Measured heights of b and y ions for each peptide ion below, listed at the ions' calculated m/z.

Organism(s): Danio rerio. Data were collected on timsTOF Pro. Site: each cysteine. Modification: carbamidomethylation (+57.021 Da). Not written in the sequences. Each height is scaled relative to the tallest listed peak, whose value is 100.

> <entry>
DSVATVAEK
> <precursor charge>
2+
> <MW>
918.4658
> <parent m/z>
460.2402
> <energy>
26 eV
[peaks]
618.346  100.0 <y6>
547.309  53.8 <y5>
717.414  43.4 <y7>
347.193  30.8 <y3>
446.261  19.7 <y4>
373.172  12.8 <b4>
804.446  12.6 <y8>
276.155  7.3 <y2>
474.219  6.9 <b5>
302.135  2.6 <b3>
//

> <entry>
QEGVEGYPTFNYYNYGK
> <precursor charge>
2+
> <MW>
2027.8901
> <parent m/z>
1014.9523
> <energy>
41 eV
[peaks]
600.262  100.0 <b6>
414.198  62.5 <b4>
961.426  53.8 <b9>
1266.579  51.3 <y10>
481.241  47.5 <y4>
763.326  47.5 <b7>
921.410  47.5 <y7>
258.108  43.8 <b2>
367.198  37.5 <y3>
807.367  33.7 <y6>
1108.495  31.2 <b10>
644.304  30.0 <y5>
543.241  13.7 <b5>
1068.479  12.5 <y8>
1222.537  11.2 <b11>
//

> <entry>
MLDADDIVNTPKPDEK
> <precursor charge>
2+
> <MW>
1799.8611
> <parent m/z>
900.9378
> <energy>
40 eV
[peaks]
488.235  100.0 <y4>
360.159  51.9 <b3>
661.250  48.6 <b6>
276.155  32.8 <y2>
713.383  32.8 <y6>
546.223  31.2 <b5>
774.334  24.0 <b7>
1027.542  20.8 <y9>
616.330  20.2 <y5>
873.402  20.2 <b8>
928.473  20.2 <y8>
1140.626  18.6 <y10>
245.132  17.5 <b2>
814.430  14.2 <y7>
431.196  5.5 <b4>
1441.717  4.9 <y13>
//

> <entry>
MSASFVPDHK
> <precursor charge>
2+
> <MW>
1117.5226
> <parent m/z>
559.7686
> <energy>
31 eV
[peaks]
496.251  100.0 <y4>
595.320  45.8 <y5>
284.172  43.7 <y2>
399.199  37.3 <y3>
377.149  35.9 <b4>
900.457  33.8 <y8>
524.217  31.7 <b5>
742.388  27.5 <y6>
987.489  27.5 <y9>
219.080  21.8 <b2>
290.117  19.0 <b3>
829.420  12.7 <y7>
//

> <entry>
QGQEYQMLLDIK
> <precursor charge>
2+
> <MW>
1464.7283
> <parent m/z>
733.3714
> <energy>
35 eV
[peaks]
488.308  100.0 <y4>
601.392  69.2 <y5>
860.491  67.7 <y7>
375.224  58.4 <y3>
443.188  55.4 <b4>
606.252  49.2 <b5>
260.197  38.5 <y2>
1152.597  36.9 <y9>
734.310  32.3 <b6>
1280.656  27.7 <y10>
1023.554  16.9 <y8>
732.432  15.4 <y6>
//

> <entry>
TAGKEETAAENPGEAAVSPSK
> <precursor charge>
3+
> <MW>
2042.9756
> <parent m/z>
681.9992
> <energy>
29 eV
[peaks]
471.748  100.0 <y10²⁺>
394.711  42.7 <y8²⁺>
517.298  38.7 <y5>
418.230  35.1 <y4>
659.372  34.4 <y7>
693.313  26.2 <b14²⁺>
494.733  24.4 <b10²⁺>
528.770  24.4 <y11²⁺>
394.693  24.0 <b8²⁺>
308.650  22.9 <b6²⁺>
813.884  22.6 <b17²⁺>
331.198  20.1 <y3>
600.281  19.7 <b12²⁺>
859.416  19.4 <b9>
430.211  17.6 <b9²⁺>
358.208  16.8 <b4>
857.400  16.5 <b18²⁺>
616.294  16.1 <b6>
907.942  15.8 <y18²⁺>
845.436  15.4 <y9>
788.415  15.1 <y8>
551.754  14.7 <b11²⁺>
728.831  13.6 <b15²⁺>
628.791  12.9 <b13²⁺>
936.453  12.9 <y19²⁺>
1102.501  12.5 <b11>
487.251  10.4 <b5>
588.335  10.4 <y6>
788.378  10.4 <b8>
234.145  9.0 <y2>
593.291  9.0 <y12²⁺>
714.852  7.5 <y15²⁺>
717.341  7.5 <b7>
988.458  7.5 <b10>
942.489  7.2 <y10>
628.810  4.3 <y13²⁺>
1056.532  3.6 <y11>
//

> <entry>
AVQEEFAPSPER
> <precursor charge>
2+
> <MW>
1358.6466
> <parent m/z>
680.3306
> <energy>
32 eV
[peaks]
803.405  100.0 <y7>
585.299  93.4 <y5>
656.336  90.5 <y6>
299.171  59.1 <b3>
488.246  53.3 <y4>
557.257  39.4 <b5>
1061.490  37.2 <y9>
428.214  36.5 <b4>
401.214  35.0 <y3>
775.362  32.1 <b7>
704.325  31.4 <b6>
932.447  29.2 <y8>
1189.548  8.0 <y10>
//

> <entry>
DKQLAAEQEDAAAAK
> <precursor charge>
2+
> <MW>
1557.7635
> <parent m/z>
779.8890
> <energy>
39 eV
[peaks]
372.188  100.0 <b3>
485.272  100.0 <b4>
627.346  59.7 <b6>
1074.506  52.1 <y11>
289.187  44.9 <y3>
1003.469  43.4 <y10>
360.224  42.4 <y4>
218.150  36.7 <y2>
556.309  34.7 <b5>
244.129  30.6 <b2>
431.261  27.5 <y5>
1187.590  25.0 <y12>
1128.517  24.5 <b10>
546.288  24.0 <y6>
803.389  23.5 <y8>
675.331  22.4 <y7>
756.389  18.9 <b7>
932.432  17.9 <y9>
1315.649  13.3 <y13>
884.447  4.6 <b8>
1013.490  4.6 <b9>
1199.554  4.6 <b11>
1341.628  4.6 <b13>
//

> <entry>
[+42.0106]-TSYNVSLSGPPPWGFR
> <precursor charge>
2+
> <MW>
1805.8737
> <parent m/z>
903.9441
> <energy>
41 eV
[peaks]
856.446  100.0 <y7>
1000.500  49.0 <y9>
759.394  47.5 <y6>
394.161  47.0 <b3>
1200.616  46.0 <y11>
508.204  44.6 <b4>
379.209  43.1 <y3>
607.272  35.6 <b5>
913.468  33.7 <y8>
694.304  26.2 <b6>
322.187  24.3 <y2>
662.341  21.8 <y5>
565.288  20.8 <y4>
894.420  19.3 <b8>
1113.584  13.9 <y10>
807.388  10.9 <b7>
951.442  10.4 <b9>
1413.727  9.9 <y13>
1299.684  8.9 <y12>
//